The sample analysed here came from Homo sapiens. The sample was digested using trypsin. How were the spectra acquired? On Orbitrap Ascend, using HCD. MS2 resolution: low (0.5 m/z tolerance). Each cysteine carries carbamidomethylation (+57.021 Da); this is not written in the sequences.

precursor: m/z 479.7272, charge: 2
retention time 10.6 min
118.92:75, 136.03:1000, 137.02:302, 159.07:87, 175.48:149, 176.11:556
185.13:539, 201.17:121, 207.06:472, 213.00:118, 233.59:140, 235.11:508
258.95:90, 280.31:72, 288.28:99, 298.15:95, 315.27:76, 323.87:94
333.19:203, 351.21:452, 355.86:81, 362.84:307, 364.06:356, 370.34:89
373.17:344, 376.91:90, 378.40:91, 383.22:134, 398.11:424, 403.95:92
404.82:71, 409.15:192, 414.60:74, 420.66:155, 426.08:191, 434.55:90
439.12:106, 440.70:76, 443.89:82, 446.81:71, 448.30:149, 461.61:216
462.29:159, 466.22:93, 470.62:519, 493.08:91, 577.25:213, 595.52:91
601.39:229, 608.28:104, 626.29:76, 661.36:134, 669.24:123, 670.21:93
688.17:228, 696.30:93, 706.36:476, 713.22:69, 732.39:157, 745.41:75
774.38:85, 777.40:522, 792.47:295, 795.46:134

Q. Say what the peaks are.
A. 185.13 (y1 +R(+10.01)), 351.21 (y2 +R(+10.01)), 466.22 (y3 +D), 298.15 (y4++ +E), 362.84 (y5++ +E), 795.46 (y6 +A), 398.11 (y6++), 235.11 (b2 +YA), 364.06 (b3 +E), 493.08 (b4 +E), 608.28 (b5 +D), 774.38 (b6 +R(+10.01)), 333.19 (y2-H2O), 448.30 (y3-H2O), 577.25 (y4-H2O), 207.06 (a2), 470.62 (p-H2O++)

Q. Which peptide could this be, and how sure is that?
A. YAEEDR(+10.01)R(+10.01) (secure)